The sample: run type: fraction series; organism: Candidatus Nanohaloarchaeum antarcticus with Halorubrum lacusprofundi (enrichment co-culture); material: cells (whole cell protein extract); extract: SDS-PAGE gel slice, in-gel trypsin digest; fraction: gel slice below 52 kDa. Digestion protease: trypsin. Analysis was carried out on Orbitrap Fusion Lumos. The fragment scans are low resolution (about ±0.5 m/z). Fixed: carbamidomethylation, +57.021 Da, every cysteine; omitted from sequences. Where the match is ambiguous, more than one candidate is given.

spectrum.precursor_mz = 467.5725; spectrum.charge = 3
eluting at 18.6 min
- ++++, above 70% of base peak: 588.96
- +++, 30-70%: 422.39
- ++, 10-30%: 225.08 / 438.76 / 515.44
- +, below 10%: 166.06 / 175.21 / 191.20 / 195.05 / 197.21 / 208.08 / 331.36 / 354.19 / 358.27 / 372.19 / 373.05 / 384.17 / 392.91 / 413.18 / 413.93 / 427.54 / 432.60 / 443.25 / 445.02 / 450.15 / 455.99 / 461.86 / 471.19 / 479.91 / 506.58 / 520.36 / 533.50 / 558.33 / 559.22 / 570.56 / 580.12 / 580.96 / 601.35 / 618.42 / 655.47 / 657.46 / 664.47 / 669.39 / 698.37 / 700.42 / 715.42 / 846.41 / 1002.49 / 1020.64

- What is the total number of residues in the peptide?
  Residues: 12.

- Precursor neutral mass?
  Evaluating 3 × (m/z − 1.00728) gives 1399.696 Da.

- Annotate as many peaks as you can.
  166.06 y2²⁺; 715.42 y6; 358.27 y6²⁺; 422.39 y7²⁺; 479.91 y8²⁺; 515.44 y9²⁺; 588.96 y10²⁺; 438.76 y11³⁺; 225.08 b2; 372.19 b3; 443.25 b4; 558.33 b5; 698.37 y6-NH3; 197.21 a2; 461.86 p-H2O³⁺; 373.05 b3 13C; 559.22 b5 13C

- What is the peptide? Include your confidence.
  SHFADKPASERR
ID confidence: confident

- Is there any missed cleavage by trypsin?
  The peptide has 1, after R11.